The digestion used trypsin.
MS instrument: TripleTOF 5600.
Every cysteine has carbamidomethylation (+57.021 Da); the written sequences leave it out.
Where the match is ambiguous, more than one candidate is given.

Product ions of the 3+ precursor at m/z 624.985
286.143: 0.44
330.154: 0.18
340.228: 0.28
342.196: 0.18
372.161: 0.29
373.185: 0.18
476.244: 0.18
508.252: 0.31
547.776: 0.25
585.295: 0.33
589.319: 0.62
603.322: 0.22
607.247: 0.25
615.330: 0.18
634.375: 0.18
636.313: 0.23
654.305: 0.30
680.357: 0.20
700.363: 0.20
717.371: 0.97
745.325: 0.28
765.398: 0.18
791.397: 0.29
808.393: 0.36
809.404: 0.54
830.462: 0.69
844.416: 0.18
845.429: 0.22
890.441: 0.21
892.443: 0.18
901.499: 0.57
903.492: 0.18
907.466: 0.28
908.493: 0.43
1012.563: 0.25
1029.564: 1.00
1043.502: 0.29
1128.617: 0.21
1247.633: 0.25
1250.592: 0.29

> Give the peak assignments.
476.244 -> y4 | 589.319 -> y5 +L | 717.371 -> y6 +Q | 830.462 -> y7 +L | 901.499 -> y8 +A | 1029.564 -> y9 +Q | 1128.617 -> y10 +V | 286.143 -> b3 +ADV | 585.295 -> b6 +AEV | 745.325 -> b7 +C | 1043.502 -> b10 +VQA | 700.363 -> y6-NH3 | 636.313 -> y11-NH3++ | 892.443 -> y16-H2O++

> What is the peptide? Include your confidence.
ADVAEVCVQALQLEEAK
Confidence: 0.99

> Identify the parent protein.
Uncharacterized protein At2g37660, chloroplastic (At2g37660, O80934), residues 278 to 294; the same sequence is also encoded elsewhere (other genes: 3).